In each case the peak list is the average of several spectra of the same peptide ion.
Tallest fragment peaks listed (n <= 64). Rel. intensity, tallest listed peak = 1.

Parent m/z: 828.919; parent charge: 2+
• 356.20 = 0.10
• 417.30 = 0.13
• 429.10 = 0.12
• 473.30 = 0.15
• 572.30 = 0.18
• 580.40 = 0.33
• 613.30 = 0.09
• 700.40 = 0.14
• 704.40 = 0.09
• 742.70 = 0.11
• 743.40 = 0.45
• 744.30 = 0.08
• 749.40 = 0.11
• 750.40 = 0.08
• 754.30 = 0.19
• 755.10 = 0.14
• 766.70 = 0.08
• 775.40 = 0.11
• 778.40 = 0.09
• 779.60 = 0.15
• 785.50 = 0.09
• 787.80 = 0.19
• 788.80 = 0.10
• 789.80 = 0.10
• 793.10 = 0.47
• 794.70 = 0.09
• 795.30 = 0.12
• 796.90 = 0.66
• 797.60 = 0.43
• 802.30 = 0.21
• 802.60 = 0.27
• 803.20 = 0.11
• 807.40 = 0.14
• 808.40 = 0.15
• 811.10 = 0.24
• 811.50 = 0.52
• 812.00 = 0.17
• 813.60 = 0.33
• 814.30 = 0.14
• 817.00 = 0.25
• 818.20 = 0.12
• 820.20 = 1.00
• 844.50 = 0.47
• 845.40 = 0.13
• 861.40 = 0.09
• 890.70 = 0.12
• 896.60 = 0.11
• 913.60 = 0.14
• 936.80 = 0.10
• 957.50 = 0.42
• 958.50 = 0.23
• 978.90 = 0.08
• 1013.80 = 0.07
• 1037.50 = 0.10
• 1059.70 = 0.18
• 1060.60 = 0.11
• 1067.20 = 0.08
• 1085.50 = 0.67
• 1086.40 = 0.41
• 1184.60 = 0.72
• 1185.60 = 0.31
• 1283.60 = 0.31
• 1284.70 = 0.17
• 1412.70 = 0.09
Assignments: 417.30 [y3+]; 580.40 [y4+]; 743.40 [y5+]; 844.50 [y6+]; 957.50 [y7+]; 1085.50 [y8+]; 1184.60 [y9+]; 1283.60 [y10+]; 1412.70 [y11+]; 473.30 [b4+]; 572.30 [b5+]; 700.40 [b6+]; 813.60 [b7+]; 356.20 [b3-H2O+]; 795.30 [b7-H2O+]; 896.60 [b8-H2O+]; 820.20 [prec-H2O++]; 744.30 [y5+ isotope]; 845.40 [y6+ isotope]; 958.50 [y7+ isotope]; 1086.40 [y8+ isotope]; 1185.60 [y9+ isotope]; 1284.70 [y10+ isotope]
Candidates:
1) M[+15.9949]PEVVQLTYYIER (0.99)
Modifications: oxidation on M1
Molecular formula: C75H117N17O23S
Explained intensity: 51%
Bond coverage: 9 of 12

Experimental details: Taxonomy: Schizosaccharomyces pombe. Fragmentation: CID. MS2 resolution: low (0.5 m/z tolerance).